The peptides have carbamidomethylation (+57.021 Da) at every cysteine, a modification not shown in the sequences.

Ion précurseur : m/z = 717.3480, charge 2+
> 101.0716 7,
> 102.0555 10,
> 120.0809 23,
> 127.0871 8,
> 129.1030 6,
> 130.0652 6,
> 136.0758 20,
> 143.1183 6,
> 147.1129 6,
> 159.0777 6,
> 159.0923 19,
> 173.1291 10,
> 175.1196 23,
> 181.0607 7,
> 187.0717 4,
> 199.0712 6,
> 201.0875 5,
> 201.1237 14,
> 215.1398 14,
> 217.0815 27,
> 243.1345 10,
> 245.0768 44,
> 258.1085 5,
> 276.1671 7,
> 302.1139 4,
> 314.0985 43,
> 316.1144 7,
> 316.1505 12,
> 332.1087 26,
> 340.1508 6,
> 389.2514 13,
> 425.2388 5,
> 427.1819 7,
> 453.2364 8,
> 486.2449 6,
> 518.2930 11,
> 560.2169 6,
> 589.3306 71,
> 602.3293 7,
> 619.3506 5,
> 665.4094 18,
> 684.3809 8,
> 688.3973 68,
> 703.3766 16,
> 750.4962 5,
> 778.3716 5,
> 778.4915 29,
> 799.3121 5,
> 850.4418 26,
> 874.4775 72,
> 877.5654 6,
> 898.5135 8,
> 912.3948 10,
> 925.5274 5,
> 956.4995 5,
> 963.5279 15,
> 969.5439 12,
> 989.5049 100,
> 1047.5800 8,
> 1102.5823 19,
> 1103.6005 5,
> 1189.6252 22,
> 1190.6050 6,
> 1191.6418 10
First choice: DESLDWVAEITR [99%]
Mods: none; Calculated monoisotopic mass: 1432.6834 Da; Intensity explained: 66%; Bond coverage: 10 of 11; Precursor neutral mass: 1432.681 Da; Order not fixed by the main ion series: D1-E2
Annotated peaks: Imm-E 102.06; Imm-W 159.09; internal-SL-28 173.13; y1 175.12; internal-AE 201.09; internal-SL 201.12; internal-IT 215.14; a2 217.08; internal-EI 243.13; b2 245.08; y2 276.17; internal-DW 302.11; b3-18 314.10; internal-SLD 316.15; b3 332.11; y3 389.25; b4-18 427.18; y8-18^2+ 486.24; y4 518.29; b5 560.22; y5 589.33; y6 688.40; y7 874.48; y8 989.50; y9 1102.58; y10 1189.63

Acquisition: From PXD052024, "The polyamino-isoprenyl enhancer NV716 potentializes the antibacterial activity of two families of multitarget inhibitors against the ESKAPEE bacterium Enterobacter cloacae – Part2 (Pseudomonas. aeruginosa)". Biological source: Pseudomonas aeruginosa BWHPSA046. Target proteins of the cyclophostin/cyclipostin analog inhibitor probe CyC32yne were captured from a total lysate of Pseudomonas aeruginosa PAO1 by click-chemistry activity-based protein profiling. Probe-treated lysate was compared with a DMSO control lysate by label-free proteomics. The peptides come from proteins digested with trypsin. Note that the instrument was Q Exactive Plus. Where isotope peaks gave a fragment's charge, it was converted to its singly charged m/z.